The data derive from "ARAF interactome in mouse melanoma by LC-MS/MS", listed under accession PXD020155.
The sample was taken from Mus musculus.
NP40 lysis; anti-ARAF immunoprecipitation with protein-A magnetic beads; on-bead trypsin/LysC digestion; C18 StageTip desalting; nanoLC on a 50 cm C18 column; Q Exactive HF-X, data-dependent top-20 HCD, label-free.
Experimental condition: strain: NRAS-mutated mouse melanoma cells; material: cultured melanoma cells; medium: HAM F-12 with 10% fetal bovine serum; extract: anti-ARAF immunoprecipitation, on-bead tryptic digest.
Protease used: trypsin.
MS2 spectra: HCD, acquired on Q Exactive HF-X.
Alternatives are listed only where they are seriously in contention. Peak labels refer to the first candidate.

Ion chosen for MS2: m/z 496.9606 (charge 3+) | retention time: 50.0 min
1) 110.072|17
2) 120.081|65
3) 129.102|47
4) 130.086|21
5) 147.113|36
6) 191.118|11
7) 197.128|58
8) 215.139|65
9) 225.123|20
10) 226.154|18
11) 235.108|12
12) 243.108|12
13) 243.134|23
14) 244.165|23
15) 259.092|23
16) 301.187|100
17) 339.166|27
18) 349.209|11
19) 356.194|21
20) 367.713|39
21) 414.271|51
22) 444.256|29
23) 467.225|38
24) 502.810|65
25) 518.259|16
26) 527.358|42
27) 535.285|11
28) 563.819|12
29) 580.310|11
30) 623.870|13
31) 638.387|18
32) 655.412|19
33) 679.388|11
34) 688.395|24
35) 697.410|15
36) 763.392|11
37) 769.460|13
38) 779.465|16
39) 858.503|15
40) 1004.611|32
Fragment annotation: y1 = 147.113, y6 = 779.465, y8 = 1004.611, y8²⁺ = 502.810, y10²⁺ = 623.870, y11²⁺ = 688.395, b2 = 243.134, y1-H2O = 129.102, y1-NH3 = 130.086, y11-H2O²⁺ = 679.388, b2-H2O = 225.123, a2 = 215.139, int KYKD = 535.285
Shortlist:
- LEEIPKYKDLLK, 0.90
Modified residues: none | Elemental formula: C70H117N15O20 | Precursor mass error: +0.0 ppm | Cleavages seen: 5 of 11 | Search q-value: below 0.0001 | From protein: 26S proteasome non-ATPase regulatory subunit 12 (Psmd12, Q9D8W5) | Position in protein: 296-307 | Observed mass: 1487.860 Da | Order not shown by the fragments: E3-I4, P5-K6, Y7-L11